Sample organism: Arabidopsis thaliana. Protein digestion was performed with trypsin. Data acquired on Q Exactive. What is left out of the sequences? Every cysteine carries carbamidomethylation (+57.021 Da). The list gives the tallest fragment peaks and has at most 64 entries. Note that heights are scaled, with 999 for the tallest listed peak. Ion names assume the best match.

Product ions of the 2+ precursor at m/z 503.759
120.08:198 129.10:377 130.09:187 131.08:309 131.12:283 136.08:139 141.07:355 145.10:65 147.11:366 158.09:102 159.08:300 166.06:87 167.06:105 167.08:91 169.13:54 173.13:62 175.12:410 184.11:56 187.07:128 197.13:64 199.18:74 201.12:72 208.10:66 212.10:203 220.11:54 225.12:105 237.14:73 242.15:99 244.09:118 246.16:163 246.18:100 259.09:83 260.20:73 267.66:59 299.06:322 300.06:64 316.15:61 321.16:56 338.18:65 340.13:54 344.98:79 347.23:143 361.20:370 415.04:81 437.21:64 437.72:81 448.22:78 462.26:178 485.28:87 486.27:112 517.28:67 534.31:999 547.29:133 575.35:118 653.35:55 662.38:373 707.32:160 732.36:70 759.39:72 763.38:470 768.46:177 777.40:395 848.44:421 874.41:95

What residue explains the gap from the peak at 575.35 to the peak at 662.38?
Delta = 87.03; match: serine (S) (residue mass 87.03).

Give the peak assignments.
[(129.10, "y1-H2O"), (130.09, "y1-NH3"), (131.08, "a2"), (141.07, "b2-H2O"), (147.11, "y1"), (159.08, "b2"), (212.10, "b3-H2O"), (246.18, "y2"), (316.15, "internal DSL"), (347.23, "y3"), (462.26, "y4"), (575.35, "y5"), (662.38, "y6"), (759.39, "y7-H2O"), (777.40, "y7"), (848.44, "y8")]

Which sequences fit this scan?
GTADSLDTVK
Confidence: 0.99

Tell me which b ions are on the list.
b2.

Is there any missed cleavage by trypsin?
The peptide contains none.

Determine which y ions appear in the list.
y1, y2, y3, y4, y5, y6, y7 and y8.